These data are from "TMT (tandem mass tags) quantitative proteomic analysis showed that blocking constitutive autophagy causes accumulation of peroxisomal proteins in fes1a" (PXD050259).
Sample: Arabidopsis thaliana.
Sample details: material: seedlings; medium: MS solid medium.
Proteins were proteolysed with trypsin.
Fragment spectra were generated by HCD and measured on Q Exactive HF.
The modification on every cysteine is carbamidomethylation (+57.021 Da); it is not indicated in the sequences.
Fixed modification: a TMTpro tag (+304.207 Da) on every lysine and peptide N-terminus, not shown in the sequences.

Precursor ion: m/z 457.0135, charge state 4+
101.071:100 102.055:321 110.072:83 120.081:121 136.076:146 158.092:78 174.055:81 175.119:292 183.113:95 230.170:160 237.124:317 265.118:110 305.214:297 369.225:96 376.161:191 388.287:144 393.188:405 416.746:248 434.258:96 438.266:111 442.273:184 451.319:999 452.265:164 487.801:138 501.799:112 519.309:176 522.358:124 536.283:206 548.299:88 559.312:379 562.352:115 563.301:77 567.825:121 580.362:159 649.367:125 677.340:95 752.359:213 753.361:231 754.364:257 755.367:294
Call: ERIEAVDQEK (confidence 99%)
PTMs: only the fixed ones
Formula: C66[13C]14H135N17[15N]4O26
Bonds covered: 7 of 9
Measured neutral mass: 1824.025 Da
Ion assignments:
451.319 y1+
559.312 b7++
102.055 imm. E
305.214 intact tag
416.746 b4++
452.265 b5++
580.362 y2+
562.352 y2-H2O+
501.799 b6++
101.071 imm. Q
434.258 b1+